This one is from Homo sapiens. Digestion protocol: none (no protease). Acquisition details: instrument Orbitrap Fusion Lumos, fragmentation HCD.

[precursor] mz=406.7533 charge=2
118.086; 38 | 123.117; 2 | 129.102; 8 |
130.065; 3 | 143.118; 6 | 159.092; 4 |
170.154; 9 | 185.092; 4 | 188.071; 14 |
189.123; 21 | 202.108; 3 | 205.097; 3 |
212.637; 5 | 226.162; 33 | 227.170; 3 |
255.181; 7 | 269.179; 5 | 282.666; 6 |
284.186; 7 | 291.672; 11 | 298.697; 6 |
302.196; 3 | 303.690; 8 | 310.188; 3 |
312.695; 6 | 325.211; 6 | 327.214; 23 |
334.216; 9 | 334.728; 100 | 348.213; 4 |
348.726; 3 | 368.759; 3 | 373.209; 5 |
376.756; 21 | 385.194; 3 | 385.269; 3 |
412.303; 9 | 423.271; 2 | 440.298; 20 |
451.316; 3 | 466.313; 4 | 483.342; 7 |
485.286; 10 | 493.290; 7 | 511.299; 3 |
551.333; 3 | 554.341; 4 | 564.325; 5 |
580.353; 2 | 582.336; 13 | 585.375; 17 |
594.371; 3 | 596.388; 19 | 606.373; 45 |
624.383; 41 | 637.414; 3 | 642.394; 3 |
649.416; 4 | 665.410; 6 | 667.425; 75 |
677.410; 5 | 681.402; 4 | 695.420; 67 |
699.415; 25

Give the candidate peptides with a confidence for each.
LGRIPSAV (prob. 99%)

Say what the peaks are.
118.086 y1; 143.118 a2; 185.092 int. PS; 189.123 y2; 269.179 b5^2; 303.690 b6-18^2; 310.188 b3-17; 312.695 b6^2; 327.214 b3; 348.213 b7^2; 373.209 y4; 412.303 a4; 423.271 b4-17; 440.298 b4; 596.388 a6; 606.373 b6-18; 624.383 b6; 642.394 y6; 667.425 a7; 677.410 b7-18; 681.402 y7-18; 695.420 b7; 699.415 y7

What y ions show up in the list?
y1, y2, y4, y6 and y7.